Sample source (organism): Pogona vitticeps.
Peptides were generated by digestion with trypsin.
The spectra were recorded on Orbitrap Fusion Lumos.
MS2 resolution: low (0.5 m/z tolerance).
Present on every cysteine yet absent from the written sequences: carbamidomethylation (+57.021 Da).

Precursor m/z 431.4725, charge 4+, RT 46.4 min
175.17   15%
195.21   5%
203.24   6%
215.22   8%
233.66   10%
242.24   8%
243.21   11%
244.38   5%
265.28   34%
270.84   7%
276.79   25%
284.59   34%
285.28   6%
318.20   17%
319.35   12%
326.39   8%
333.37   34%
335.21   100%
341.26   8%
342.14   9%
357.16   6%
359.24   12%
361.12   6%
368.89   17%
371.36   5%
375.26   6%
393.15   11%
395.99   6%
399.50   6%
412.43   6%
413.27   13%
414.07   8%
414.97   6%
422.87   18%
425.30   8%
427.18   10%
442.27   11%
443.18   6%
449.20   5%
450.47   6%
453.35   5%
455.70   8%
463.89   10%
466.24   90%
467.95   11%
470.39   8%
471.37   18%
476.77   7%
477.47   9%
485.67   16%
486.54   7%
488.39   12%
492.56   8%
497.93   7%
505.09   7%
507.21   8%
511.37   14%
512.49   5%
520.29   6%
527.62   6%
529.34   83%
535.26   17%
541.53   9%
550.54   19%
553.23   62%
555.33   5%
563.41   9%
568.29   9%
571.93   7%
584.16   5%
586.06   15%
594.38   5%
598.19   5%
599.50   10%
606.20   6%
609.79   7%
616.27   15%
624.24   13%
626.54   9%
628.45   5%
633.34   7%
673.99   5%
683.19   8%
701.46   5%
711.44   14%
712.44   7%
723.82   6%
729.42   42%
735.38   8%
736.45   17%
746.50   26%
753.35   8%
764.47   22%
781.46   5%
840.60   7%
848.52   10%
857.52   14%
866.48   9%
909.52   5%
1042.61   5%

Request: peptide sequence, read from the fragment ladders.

Neutral mass 1721.861 Da (precursor m/z 431.4725, 4+).

The y series is read from the C-terminus and starts from water plus a proton (19.018):
y1 175.17: +156.15 = R
y2 335.21: +160.04 = C(+57.02)
y3 466.24: +131.03 = M
y4 553.23: +86.99 = S
y5 624.24: +71.01 = A
y6 753.35: +129.11 = E
y7 866.48: +113.13 = L/I
From the end of the y ladder to the whole peptide (MH+): 856.39 = a gap of unknown composition

b ladder, read from the N-terminal end, beginning with a proton (1.007):
b 359.24: +358.23 = a gap of unknown composition
b 616.27: +257.03 = perhaps A + W, or C(+57.02) + P, or E + K/Q, or R + T (order unknown)
b 729.42: +113.15 = L/I
b 857.52: +128.10 = K/Q

So far the sequence reads [358.23][257.03]L(K/Q)LEASMCR, with masses in place of the unread parts. L stands for leucine or isoleucine, which have the same mass.

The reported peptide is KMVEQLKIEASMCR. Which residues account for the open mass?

The gap of 358.23 is KMV, calculated 358.204.
The gap of 257.03 is EQ, calculated 257.101.
Peptide mass: 1721.863 Da (calculated).

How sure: 99%
Assigned peaks: 175.17 (y1), 233.66 (y3^2), 242.24 (b2-H2O), 318.20 (y2-NH3), 335.21 (y2), 341.26 (b3-H2O), 359.24 (b3), 427.18 (precursor-H2O^4), 449.20 (y3-NH3), 466.24 (y3), 497.93 (y8^2), 535.26 (y4-H2O), 541.53 (b9-H2O^2), 550.54 (b9^2), 553.23 (y4), 586.06 (b10^2), 616.27 (b5), 624.24 (y5), 683.19 (y11^2), 701.46 (a6), 711.44 (b6-H2O), 729.42 (b6), 735.38 (y6-H2O), 753.35 (y6), 857.52 (b7), 866.48 (y7)